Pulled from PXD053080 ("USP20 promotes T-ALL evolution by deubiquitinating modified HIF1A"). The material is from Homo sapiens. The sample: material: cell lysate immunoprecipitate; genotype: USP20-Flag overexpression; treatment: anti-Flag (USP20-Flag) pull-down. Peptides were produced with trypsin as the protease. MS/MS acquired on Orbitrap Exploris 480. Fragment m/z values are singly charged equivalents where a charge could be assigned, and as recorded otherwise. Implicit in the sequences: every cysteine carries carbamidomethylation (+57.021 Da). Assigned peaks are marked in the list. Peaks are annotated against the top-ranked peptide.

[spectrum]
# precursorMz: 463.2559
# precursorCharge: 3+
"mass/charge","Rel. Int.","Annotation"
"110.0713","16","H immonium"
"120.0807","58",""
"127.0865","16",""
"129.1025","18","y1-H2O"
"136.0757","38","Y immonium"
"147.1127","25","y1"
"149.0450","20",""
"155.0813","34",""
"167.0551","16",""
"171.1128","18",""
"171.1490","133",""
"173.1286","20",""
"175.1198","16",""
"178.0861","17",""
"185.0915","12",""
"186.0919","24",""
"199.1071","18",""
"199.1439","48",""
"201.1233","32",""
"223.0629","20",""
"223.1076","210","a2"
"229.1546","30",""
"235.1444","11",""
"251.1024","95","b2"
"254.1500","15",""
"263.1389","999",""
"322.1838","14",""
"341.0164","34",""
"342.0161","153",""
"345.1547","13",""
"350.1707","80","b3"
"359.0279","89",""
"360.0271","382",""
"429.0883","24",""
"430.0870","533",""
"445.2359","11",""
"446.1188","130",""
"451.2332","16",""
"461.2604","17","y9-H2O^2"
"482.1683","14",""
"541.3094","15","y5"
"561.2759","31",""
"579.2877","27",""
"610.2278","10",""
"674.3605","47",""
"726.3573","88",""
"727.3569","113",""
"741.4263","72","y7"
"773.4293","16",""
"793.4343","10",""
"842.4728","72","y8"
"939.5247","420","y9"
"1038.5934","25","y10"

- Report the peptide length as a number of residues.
  It contains 13 residues.

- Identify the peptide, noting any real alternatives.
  {"SYVVPTSLSHGIK": "99%"}

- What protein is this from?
  Ubiquitin carboxyl-terminal hydrolase 20 (USP20, Q9Y2K6), residues 206 to 218.

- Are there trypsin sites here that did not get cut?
  No site was missed.

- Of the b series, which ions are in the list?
  b2 and b3.